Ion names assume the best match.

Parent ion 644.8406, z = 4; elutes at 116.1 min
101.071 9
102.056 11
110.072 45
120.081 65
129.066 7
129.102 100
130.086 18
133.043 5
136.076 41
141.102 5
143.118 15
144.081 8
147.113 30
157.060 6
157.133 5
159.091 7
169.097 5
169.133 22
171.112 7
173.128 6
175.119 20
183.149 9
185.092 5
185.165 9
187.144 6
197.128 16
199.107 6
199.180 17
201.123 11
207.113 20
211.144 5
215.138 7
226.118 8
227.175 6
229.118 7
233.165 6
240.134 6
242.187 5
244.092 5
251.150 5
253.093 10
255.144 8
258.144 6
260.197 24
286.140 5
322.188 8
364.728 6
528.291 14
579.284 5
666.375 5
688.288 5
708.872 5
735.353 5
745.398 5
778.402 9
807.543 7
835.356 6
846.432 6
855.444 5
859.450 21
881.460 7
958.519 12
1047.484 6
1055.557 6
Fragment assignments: [(147.113, "y(1) +K"), (260.197, "y(2) +L"), (666.375, "y(5) +YKD"), (708.872, "y(12)(2+)"), (688.288, "b(6)"), (835.356, "b(7) +F"), (735.353, "b(13)(2+)"), (129.102, "y(1)-H2O"), (130.086, "y(1)-NH3"), (242.187, "y(2)-H2O"), (859.450, "p(3+)"), (286.140, "internal-N(+0.98)GI"), (102.056, "Imm-E"), (110.072, "Imm-H"), (120.081, "Imm-F"), (136.076, "Imm-Y")]
Hits:
#1 SDKNNEFIVIHN(+0.98)GIITNYKDLK [probable]
Elemental formula: C115H182N30O37
Theoretical neutral mass: 2575.3282 Da
Backbone bonds with an ion: 7 of 21
Protein: Glutamine--fructose-6-phosphate aminotransferase [isomerizing] 1 (GFPT1, Q06210)
Precursor neutral mass: 2575.333 Da
Residues the ladder does not order: S1-E6, I8-I10, H11-G13, I14-N17, Y18-D20

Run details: The sample was prepared from Homo sapiens. The sample: material: primary fibroblasts; treatment: interleukin 1-beta; extract: cytoplasmic fraction; method: Q Exactive, data-dependent, label-free. The peptides come from proteins digested with trypsin. Spectra were acquired by HCD fragmentation.